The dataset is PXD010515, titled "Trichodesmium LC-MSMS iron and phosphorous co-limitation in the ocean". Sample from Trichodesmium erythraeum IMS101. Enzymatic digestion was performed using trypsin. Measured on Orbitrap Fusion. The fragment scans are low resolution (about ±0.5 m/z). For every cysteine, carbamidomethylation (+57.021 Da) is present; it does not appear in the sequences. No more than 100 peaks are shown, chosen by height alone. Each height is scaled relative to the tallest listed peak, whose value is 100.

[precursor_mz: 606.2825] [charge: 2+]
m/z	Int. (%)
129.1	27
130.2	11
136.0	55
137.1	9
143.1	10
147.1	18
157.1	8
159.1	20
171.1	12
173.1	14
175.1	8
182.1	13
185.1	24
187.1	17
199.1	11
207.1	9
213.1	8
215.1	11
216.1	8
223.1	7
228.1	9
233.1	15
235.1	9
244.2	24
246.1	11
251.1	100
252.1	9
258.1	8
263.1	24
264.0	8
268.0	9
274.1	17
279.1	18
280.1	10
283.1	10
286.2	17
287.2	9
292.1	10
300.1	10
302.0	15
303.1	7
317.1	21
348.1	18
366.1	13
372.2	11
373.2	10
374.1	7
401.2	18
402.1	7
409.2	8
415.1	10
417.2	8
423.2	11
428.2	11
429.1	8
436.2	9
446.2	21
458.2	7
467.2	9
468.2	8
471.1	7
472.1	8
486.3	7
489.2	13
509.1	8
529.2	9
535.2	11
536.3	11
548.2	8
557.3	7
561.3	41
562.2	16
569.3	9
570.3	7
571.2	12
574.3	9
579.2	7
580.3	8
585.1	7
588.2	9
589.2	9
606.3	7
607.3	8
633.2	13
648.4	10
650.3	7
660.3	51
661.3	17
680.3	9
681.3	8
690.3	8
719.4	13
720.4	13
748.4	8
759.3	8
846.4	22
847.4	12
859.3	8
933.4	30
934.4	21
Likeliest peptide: DYSWVDEGIK [firm, 99%]
Molecular formula: C55H78N12O19; Monoisotopic mass: 1210.5506 Da; Share of listed intensity explained: 43%; Bonds covered: 7 of 9; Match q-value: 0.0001; Neutral mass: 1210.550 Da; Order taken from the database: D1-Y2, G8-I9
Peak assignments:
ion	m/z
y1	147.1
y3	317.1
y4	446.2
y5	561.3
y6	660.3
y7	846.4
y8	933.4
y8^2	467.2
b2	279.1
b3	366.1
y1-18	129.1
y3-17	300.1
y4-18	428.2
y8-18^2	458.2
b3-18	348.1
b5-18	633.2
b6-18	748.4
a2	251.1
imm Y	136.0
imm W	159.1
y5 isotope	562.2
y6 isotope	661.3
y7 isotope	847.4
y8 isotope	934.4